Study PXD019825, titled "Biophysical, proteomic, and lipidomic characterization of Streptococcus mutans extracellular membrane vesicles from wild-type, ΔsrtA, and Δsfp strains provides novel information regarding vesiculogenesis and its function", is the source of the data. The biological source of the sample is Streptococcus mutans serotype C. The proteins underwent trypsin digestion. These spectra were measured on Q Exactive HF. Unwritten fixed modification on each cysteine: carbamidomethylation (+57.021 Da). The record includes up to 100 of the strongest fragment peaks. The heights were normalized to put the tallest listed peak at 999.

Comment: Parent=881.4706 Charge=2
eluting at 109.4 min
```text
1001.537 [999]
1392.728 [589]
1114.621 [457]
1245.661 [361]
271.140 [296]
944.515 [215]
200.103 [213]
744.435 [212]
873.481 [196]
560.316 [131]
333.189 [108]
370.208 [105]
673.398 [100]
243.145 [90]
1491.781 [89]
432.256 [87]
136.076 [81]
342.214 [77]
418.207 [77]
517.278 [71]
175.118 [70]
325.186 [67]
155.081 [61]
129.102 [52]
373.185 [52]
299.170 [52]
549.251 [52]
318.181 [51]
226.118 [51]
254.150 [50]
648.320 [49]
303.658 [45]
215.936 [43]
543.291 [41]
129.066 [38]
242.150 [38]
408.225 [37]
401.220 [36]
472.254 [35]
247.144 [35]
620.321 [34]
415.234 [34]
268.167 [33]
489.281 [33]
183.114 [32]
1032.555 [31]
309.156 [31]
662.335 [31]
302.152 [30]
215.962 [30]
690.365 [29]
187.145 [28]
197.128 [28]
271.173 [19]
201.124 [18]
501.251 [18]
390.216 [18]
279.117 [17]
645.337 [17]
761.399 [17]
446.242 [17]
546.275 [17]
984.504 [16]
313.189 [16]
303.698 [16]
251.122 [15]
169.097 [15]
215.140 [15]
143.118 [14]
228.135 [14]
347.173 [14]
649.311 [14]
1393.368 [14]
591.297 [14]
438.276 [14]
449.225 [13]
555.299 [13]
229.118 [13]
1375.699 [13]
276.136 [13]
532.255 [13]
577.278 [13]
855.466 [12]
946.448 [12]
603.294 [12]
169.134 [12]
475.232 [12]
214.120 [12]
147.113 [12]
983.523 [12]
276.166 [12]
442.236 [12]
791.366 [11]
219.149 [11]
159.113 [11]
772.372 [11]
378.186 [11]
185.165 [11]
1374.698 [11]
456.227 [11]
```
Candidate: GAAAVFMLGAEAIQVGTR
Conf.: 0.99
Modified residues: none; Matched intensity: 75%; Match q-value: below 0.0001; Protein's organism: Streptococcus mutans
Peak identities: y(1) (175.12), y(2) (276.17), y(3) (333.19), y(4) (432.26), y(5) (560.32), y(6) (673.40), y(7) (744.44), y(8) (873.48), y(9) (944.52), y(10) (1001.54), y(11) (1114.62), y(12) (1245.66), y(13) (1392.73), b(2) (129.07), b(3) (200.10), b(4) (271.14), b(5) (370.21), b(6) (517.28), b(7) (648.32), b(8) (761.40), y(4)-NH3 (415.23), y(5)-NH3 (543.29), y(8)-H2O (855.47), y(10)-H2O (983.52), y(10)-NH3 (984.50), y(13)-NH3 (1375.70), a(4) (243.15), a(5) (342.21), a(6) (489.28), a(7) (620.32), internal AAA (214.12), internal VF-CO (219.15), internal QV (228.14), internal IQ (242.15), internal VF (247.14), internal FM-CO (251.12), internal FM (279.12), internal MLG (302.15), internal AIQ (313.19), internal AVF (318.18), internal VFM (378.19), internal AVFM (449.23)